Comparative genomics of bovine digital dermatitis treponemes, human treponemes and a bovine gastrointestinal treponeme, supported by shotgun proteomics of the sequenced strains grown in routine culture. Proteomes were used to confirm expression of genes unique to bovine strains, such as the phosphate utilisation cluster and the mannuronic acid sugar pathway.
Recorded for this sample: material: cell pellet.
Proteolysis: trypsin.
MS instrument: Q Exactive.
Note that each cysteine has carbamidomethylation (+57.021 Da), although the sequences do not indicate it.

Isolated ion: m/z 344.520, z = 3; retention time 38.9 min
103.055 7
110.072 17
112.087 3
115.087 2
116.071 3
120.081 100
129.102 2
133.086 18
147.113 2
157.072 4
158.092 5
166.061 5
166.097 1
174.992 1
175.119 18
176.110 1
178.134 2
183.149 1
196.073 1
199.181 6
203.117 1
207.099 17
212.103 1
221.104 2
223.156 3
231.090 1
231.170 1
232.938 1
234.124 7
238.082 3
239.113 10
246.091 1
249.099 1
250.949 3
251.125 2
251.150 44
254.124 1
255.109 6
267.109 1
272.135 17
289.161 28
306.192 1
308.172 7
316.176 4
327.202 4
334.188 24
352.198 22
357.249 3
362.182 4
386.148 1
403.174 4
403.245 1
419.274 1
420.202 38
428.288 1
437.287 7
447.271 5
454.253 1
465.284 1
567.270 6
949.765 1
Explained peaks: y1 = 175.119; y2 = 289.161; y3 = 420.202; y4 = 567.270; b2 = 251.150; b3 = 352.198; b4 = 465.284; y1-NH3 = 158.092; y2-NH3 = 272.135; y3-NH3 = 403.174; b3-H2O = 334.188; b4-H2O = 447.271; a2 = 223.156; a4 = 437.287; HT-H2O internal = 221.104; HT internal = 239.113; MN internal = 246.091; imm(H) = 110.072; imm(R-NH3) = 112.087; imm(F) = 120.081
Potential peptides: {"LHTLFMNR": "high"}
PTMs: none | Cleavages seen: 6 of 7 | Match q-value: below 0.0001 | Protein: Electron transport complex, RnfABCDGE type, G subunit (rnfG, A0A0B7GRV7) | Residues: 371-378 | Measured neutral mass: 1030.538 Da | Order not shown by the fragments: L1-H2